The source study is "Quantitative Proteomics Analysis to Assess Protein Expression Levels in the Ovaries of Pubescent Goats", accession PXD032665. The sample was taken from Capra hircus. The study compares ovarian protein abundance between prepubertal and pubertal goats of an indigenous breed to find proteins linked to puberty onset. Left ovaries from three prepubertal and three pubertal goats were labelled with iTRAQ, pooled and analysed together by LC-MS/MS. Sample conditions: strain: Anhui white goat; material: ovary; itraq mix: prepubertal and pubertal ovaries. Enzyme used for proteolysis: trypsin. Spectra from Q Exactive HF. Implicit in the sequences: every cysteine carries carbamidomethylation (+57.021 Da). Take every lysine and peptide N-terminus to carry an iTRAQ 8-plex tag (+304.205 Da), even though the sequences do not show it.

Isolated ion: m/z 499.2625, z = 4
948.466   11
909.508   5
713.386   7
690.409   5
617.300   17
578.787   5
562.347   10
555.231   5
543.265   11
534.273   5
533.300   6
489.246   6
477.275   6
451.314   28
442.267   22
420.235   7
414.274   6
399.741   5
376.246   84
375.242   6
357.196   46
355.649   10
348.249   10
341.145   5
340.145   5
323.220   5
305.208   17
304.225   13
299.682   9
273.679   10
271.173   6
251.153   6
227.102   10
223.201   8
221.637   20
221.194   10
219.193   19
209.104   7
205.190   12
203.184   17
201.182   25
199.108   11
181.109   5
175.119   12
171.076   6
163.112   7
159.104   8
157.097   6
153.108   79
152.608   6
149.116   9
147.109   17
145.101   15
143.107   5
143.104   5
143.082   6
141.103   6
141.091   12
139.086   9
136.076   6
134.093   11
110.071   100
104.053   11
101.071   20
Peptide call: APENTMHAMQQK
How sure: good, 90%
PTMs: only the fixed ones
Chemical formula: C70[13C]14H140N24[15N]2O25S2
Mass error: -6.3 ppm
Share of listed intensity explained: 36%
Bonds covered: 5 of 11
Source protein: Actinin alpha 1 (ACTN1, A0A452ETN5)
Precursor neutral mass: 1993.021 Da
Stretches of unproven order: P2-M6, M9-Q11
Peaks accounted for: imm. Q at 101.071, imm. M at 104.053, imm. H at 110.071, whole tag at 305.208, int. PEN at 341.145, a1 at 348.249, b1 at 376.246, y1 at 451.314, b7(2+) at 543.265, y2-NH3 at 562.347, b8(2+) at 578.787, y3-NH3 at 690.409, y5 at 909.508, b6 at 948.466